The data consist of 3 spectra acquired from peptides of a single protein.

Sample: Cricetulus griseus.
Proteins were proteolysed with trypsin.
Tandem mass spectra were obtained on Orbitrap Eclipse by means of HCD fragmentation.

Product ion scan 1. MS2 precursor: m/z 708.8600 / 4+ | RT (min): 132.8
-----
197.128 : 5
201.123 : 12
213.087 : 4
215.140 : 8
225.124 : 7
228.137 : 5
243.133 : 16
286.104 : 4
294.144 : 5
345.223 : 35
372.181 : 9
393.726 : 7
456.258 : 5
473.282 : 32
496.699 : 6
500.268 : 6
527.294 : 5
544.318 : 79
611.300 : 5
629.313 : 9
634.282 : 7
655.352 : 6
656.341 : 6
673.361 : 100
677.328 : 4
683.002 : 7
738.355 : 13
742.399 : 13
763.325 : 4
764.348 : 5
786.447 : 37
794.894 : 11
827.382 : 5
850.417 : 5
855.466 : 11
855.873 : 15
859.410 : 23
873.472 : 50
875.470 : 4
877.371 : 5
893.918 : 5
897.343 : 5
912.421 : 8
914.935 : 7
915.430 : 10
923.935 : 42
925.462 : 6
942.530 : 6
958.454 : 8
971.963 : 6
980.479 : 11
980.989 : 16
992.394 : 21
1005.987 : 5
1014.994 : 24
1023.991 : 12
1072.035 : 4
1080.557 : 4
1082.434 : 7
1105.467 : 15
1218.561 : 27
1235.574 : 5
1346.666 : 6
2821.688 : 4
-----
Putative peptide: KQDFDENDILKELEELSLEAQGIR
Estimated confidence: 99%
Peak identities: y6 673.36; y5 544.32; y8 873.47; b15²⁺ 923.94; y7 786.45; y3 345.22; y4 473.28; b10 1218.56; b17-H2O²⁺ 1014.99; b14²⁺ 859.41; b8 992.39; b16²⁺ iso1 980.99; internal EL 243.13; b9 1105.47; b12²⁺ 738.36; b17²⁺ 1023.99; internal LS 201.12; b13²⁺ 794.89; b16²⁺ 980.48; y8-H2O 855.47; b15-NH3²⁺ 915.43; internal EL-CO 215.14; b17³⁺ 683.00; internal EL-H2O 225.12; b15-H2O²⁺ 914.94; y7²⁺ 393.73; b5 634.28; y6-NH3 656.34; internal KELE 500.27; b11 1346.67; b8²⁺ 496.70; b16-NH3²⁺ 971.96; y6-H2O 655.35; y5-NH3 527.29; y4-NH3 456.26; b7 877.37; b14-H2O²⁺ 850.42; b18-NH3²⁺ 1072.04; b6 763.33

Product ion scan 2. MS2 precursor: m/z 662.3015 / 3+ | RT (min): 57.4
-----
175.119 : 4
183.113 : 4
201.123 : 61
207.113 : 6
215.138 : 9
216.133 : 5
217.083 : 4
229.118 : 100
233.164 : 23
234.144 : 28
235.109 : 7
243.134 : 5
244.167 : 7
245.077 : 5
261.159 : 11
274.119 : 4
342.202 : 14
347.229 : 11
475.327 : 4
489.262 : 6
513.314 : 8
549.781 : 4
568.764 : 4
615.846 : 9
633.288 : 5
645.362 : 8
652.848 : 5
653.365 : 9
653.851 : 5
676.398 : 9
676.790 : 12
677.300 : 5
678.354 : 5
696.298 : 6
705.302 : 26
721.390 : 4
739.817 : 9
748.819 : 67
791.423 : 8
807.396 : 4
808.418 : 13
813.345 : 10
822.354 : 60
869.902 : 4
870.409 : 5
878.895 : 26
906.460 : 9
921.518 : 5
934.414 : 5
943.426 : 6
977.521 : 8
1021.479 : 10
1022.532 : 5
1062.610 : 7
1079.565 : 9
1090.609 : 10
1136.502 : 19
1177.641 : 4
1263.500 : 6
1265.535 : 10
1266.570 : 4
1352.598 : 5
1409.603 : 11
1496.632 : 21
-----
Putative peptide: VEIFSGSEDDDDSNKLSK
Estimated confidence: 99%
Peak identities: b2 229.12; y14²⁺ 748.82; a2 201.12; y15²⁺ 822.35; y2 234.14; y13²⁺ 705.30; y16²⁺ 878.90; internal IF-CO 233.16; y14 1496.63; y10 1136.50; b3 342.20; y12²⁺ 676.79; internal IF 261.16; y13 1409.60; y3 347.23; y9 1021.48; y15-H2O²⁺ 813.35; y11 1265.54; y14-H2O²⁺ 739.82; y8 906.46; internal EI-CO 215.14; y6 676.40; y7 791.42; internal FS 235.11; b4 489.26; y17²⁺ 943.43; internal FS-CO 207.11; y13-H2O²⁺ 696.30; y2-H2O 216.13; y17-H2O²⁺ 934.41; internal EI 243.13; y11²⁺ 633.29; y12 1352.60; y16-H2O²⁺ iso1 870.41; internal ED 245.08; internal SE 217.08; y10²⁺ 568.76; y16-H2O²⁺ 869.90; y4 475.33

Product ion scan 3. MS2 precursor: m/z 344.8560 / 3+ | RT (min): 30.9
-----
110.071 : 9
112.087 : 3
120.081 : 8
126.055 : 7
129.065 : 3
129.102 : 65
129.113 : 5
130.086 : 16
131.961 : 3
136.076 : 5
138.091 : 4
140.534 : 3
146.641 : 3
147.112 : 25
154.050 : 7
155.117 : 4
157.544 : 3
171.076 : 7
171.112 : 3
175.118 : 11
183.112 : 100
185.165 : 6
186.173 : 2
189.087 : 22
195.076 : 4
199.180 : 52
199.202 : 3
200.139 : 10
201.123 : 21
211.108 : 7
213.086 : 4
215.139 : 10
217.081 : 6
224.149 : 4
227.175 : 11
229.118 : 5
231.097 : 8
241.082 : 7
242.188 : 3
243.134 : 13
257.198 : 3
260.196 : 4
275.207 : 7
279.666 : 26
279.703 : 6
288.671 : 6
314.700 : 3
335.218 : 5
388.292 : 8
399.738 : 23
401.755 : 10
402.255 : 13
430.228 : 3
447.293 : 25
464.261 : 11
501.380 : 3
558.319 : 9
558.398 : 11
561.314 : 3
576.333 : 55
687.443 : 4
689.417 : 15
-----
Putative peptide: SEEEGLKLK
Estimated confidence: 99%
Peak identities: y1-H2O 129.10; y1 147.11; y7-H2O²⁺ 399.74; a2 189.09; y1-NH3 130.09; y5 558.40; y8-H2O²⁺ 464.26; y3 388.29; y5²⁺ 279.70; b2 217.08; y6-H2O²⁺ 335.22; y2 260.20; y6 687.44; y4 501.38; y2-H2O 242.19

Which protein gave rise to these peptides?
Eukaryotic translation initiation factor 5B (Eif5b, A0A8C2LV21).

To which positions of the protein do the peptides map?
KQDFDENDILKELEELSLEAQGIR (50-73), VEIFSGSEDDDDSNKLSK (132-149), SEEEGLKLK (275-283).

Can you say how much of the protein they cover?
51 out of 1217 residues (4%).